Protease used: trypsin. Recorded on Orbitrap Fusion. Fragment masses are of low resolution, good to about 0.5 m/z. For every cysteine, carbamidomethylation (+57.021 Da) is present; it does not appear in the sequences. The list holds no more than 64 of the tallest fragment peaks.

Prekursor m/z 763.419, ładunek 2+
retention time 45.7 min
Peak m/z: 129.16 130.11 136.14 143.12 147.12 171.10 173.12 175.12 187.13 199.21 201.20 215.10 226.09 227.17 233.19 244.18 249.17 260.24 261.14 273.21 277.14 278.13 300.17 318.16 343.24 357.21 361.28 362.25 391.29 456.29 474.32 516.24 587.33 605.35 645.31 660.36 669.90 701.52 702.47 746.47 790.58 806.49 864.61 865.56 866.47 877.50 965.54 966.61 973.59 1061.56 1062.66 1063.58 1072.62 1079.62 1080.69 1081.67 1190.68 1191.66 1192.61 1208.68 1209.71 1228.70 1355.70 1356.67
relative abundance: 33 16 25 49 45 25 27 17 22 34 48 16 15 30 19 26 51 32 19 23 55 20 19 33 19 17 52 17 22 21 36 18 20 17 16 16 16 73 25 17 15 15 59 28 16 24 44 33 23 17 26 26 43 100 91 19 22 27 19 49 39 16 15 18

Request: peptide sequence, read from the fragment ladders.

Precursor m/z 763.419, charge 2+, neutral mass 1524.823 Da.

Beginning at water plus a proton (19.018), read the y ions from the C-terminus:
y1 147.12: +128.10 = K/Q
y2 260.24: +113.12 = L/I
y3 361.28: +101.04 = T
y4 474.32: +113.04 = L/I
y5 587.33: +113.01 = L/I
y6 701.52: +114.19 = N
y7 864.61: +163.09 = Y
y8 965.54: +100.93 = T
y9 1079.62: +114.08 = N
y10 1208.68: +129.06 = E
y11 1355.70: +147.02 = F
Subtracting the last y ion from MH+: 170.13 = tentatively A + V, or G + L/I, order unknown

Here is the b series, read from the N-terminus and starting from a proton (1.007):
b2 171.10: +170.09 = tentatively A + V, or G + L/I, order unknown
b3 318.16: +147.06 = F

The steps fix <170.09>FENTYNLLTL(K/Q), where a mass stands for residues that they leave open. L = Leu or Ile.

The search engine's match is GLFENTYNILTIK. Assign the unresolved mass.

170.09 Da is GL, whose residues add up to 170.106.
Total: 1524.819 Da calculated, 1524.823 Da from the precursor.

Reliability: near certain
Annotated peaks: y1-H2O 129.16, immonium Y 136.14, a2 143.12, y1 147.12, b2 171.10, y2 260.24, b3-H2O 300.17, b3 318.16, y3-H2O 343.24, y3 361.28, y3 isotope 362.25, y4-H2O 456.29, y4 474.32, y5 587.33, b6-NH3 645.31, y6 701.52, y6 isotope 702.47, y7 864.61, y7 isotope 865.56, y8 965.54, y8 isotope 966.61, y9 1079.62, y10-H2O 1190.68, y10-NH3 1191.66, y10-NH3 isotope 1192.61, y10 1208.68, y10 isotope 1209.71, y11 1355.70